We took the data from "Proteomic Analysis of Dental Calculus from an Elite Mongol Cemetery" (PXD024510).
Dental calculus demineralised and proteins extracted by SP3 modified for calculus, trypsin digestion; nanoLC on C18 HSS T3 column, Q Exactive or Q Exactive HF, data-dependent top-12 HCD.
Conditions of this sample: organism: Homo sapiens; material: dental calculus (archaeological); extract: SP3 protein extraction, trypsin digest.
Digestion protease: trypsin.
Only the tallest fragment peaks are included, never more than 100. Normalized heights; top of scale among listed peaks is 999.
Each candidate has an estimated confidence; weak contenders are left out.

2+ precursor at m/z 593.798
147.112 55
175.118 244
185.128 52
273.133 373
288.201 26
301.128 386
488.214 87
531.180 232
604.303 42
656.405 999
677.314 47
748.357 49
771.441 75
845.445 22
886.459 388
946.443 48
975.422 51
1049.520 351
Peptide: HYN(deam)DPAVITR 98%
Modified residues: deamidation on N3
Elemental formula: C52H79N15O17
Monoisotopic mass: 1185.5778 Da
Share of listed intensity explained: 84%
Fragment ions: 656.405 is y6 | 886.459 is y8 | 301.128 is b2 | 273.133 is a2 | 1049.520 is y9 | 175.118 is y1 | 531.180 is b4